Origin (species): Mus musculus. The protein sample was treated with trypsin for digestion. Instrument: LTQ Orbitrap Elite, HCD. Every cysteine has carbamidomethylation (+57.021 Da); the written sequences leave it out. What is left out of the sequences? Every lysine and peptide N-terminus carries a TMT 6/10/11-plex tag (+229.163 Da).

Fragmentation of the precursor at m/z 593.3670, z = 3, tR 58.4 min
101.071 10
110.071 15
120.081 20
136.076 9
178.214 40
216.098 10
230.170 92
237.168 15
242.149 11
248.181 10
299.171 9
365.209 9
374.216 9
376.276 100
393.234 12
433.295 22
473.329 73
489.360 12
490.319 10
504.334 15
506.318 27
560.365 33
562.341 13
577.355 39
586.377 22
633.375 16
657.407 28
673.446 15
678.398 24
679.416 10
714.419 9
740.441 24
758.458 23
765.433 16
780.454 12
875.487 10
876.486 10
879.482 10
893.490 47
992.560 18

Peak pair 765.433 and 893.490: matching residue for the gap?
Here the gap is 128.057, a match for glutamine (Q) with its residue mass of 128.059.

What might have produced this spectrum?
YLATSQVLLSPK
Confidence: 99%

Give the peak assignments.
376.276 y1; 473.329 y2; 237.168 y2++; 560.365 y3; 673.446 y4; 393.234 b1; 506.318 b2; 577.355 b3; 678.398 b4; 765.433 b5; 893.490 b6; 992.560 b7; 875.487 b6-H2O; 216.098 internal SQ; 101.071 Q immonium; 136.076 Y immonium; 230.170 intact tag; 876.486 b6-H2O isotope